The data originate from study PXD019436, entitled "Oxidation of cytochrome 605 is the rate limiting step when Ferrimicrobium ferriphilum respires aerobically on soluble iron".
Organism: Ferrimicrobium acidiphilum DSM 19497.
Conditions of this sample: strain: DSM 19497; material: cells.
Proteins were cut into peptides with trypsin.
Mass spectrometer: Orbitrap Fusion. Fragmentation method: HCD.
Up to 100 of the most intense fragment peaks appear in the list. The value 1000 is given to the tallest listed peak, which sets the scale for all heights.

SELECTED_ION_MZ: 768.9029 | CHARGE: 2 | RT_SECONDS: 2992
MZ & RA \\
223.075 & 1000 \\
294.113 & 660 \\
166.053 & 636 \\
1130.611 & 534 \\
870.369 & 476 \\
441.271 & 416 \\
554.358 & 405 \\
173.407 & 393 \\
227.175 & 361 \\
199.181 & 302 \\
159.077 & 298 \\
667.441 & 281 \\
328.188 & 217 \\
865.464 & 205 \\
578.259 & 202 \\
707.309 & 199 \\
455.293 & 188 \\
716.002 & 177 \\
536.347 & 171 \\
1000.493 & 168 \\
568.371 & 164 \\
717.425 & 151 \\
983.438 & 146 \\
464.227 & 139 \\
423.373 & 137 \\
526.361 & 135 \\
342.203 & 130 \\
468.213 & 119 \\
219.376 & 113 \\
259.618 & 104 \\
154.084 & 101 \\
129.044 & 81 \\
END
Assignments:
- 166.053: y1 +M[+15.9949]
- 223.075: y2 +G
- 294.113: y3 +A
- 578.259: y6 +NGL
- 707.309: y7 +E
- 870.369: y8 +Y
- 227.175: b2 +LI
- 441.271: b4 +VD
- 554.358: b5 +L
- 667.441: b6 +L
- 1130.611: b10
- 159.077: y2-CH4SO
- 536.347: b5-H2O
- 199.181: a2
- 526.361: a5
- 328.188: internal IVD
- 342.203: internal DLL
Peptide: LIVDLLYENGLAGM[+15.9949]
Chance of being right: 0.99
Other possibilities: none
Mods: oxidation on M14
Mass error: +0.5 ppm
Intensity explained: 73%
From protein: Ketol-acid reductoisomerase (NADP(+)) (ilvC, A0A0D8FW30)
Residues: 234-247
Termini: one end was not made by the enzyme
Order not fixed by the main ion series: V3-D4, N9-G10